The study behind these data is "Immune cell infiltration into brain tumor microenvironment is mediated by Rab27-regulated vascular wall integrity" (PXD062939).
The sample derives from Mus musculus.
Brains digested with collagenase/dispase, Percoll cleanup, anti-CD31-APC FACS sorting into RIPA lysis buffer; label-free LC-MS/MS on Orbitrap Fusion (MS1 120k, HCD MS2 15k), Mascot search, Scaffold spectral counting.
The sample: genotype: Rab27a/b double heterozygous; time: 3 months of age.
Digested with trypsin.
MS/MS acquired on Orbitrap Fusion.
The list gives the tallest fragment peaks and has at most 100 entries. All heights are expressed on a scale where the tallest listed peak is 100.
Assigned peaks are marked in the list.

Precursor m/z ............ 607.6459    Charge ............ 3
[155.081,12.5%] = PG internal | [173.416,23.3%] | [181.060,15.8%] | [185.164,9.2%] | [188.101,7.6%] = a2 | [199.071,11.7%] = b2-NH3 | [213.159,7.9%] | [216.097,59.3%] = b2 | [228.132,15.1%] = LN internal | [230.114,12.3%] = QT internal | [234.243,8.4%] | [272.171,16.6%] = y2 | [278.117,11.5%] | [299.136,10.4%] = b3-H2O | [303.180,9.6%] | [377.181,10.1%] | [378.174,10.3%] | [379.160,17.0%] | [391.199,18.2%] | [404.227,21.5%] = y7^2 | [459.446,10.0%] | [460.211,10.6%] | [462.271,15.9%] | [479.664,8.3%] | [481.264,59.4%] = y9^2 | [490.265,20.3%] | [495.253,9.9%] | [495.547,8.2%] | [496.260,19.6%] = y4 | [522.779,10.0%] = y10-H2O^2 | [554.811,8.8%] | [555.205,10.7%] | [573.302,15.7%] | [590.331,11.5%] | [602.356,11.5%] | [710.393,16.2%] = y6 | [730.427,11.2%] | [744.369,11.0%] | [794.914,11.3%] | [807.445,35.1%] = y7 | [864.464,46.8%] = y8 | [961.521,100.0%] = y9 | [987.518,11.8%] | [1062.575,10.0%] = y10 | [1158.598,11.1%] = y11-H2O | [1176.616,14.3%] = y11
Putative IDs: {"SQTQSLNTPGPTLSHPR": 0.99}
Formula: C76H125N25O27
Calculated mass: 1819.9177 Da
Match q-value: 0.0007
Protein match: Vinexin (Sorbs3, Q9R1Z8)
Protein positions: 641-657
Taxon: Mus musculus
Measured neutral mass: 1819.916 Da
Stretches of unproven order: S1-Q2, T3-L6, T12-L13, S14-H15, P16-R17